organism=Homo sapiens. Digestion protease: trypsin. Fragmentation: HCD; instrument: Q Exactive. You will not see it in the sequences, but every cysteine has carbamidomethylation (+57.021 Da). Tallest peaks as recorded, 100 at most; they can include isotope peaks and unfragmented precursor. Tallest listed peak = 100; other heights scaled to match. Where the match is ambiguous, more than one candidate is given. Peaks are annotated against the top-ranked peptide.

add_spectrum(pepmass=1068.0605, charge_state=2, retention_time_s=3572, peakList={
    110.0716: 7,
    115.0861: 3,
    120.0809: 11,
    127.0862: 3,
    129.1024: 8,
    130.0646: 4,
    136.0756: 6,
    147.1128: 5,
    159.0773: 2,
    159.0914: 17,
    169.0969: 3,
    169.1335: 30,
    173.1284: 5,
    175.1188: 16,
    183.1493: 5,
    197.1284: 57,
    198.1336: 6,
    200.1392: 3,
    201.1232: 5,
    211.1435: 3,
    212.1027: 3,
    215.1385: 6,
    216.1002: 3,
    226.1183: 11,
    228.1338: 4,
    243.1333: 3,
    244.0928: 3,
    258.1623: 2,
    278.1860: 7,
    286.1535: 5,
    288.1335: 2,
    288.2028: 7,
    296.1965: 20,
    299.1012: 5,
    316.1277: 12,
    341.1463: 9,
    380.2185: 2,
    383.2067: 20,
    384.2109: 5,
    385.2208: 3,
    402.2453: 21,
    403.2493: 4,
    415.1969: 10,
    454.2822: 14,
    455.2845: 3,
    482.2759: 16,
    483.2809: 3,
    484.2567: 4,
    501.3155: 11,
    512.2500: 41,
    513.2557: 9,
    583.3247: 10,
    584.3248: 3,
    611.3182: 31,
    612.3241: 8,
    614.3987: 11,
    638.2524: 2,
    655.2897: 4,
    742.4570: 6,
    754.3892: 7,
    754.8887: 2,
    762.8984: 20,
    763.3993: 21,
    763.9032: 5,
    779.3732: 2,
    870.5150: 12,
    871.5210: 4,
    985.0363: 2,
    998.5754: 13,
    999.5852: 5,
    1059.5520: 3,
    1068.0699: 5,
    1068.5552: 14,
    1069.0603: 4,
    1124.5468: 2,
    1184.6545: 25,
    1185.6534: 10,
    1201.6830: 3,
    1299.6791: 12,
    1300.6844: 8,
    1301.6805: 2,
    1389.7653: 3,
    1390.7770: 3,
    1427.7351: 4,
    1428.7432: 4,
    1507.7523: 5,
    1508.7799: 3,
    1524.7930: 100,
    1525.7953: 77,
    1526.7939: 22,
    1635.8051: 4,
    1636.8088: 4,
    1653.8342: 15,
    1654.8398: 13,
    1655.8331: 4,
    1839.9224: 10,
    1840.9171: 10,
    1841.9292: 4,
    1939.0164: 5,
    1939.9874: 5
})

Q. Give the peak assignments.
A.
175.12,y1
288.20,y2
402.25,y3
501.32,y4
614.40,y5
742.46,y6
870.52,y7
998.58,y8
1184.65,y9
1299.68,y10
1427.74,y11
1524.79,y12
762.90,y12++
1653.83,y13
1839.92,y14
197.13,b2
296.20,b3
482.28,b4
611.32,b5
385.22,y3-NH3
1507.75,y12-NH3
754.39,y12-NH3++
278.19,b3-H2O
169.13,a2
454.28,a4
583.32,a5
200.14,int NI-CO
226.12,int PQ
228.13,int NI
244.09,int QD
258.16,int VW-CO
286.15,int VW
288.13,int WE-CO
316.13,int WE
341.15,int PQD
383.21,int PVW
415.20,int VWE
512.25,int PVWE
159.09,Imm-W
198.13,b2 isotope
384.21,int PVW isotope
403.25,y3 isotope
455.28,a4 isotope
483.28,b4 isotope
513.26,int PVWE isotope
584.32,a5 isotope
612.32,b5 isotope
754.89,y12-NH3++ isotope
763.40,y12++ isotope
763.90,y12++ 2nd isotope
871.52,y7 isotope
999.59,y8 isotope
1185.65,y9 isotope
1300.68,y10 isotope
1301.68,y10 2nd isotope
1428.74,y11 isotope
1525.80,y12 isotope
1526.79,y12 2nd isotope
1654.84,y13 isotope
1655.83,y13 2nd isotope
1840.92,y14 isotope
1841.93,y14 2nd isotope

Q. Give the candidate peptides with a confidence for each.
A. VPVWEPQDWQQQLVNIR
Probability: 99%

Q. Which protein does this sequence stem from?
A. Endonuclease III-like protein 1 (NTHL1, P78549), residues 76 to 92.

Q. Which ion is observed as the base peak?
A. The peak at m/z 1524.7930 belongs to y12, i.e. the last 12 residues (PQDWQQQLVNIR), charge 1+.

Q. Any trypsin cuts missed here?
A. No site was missed.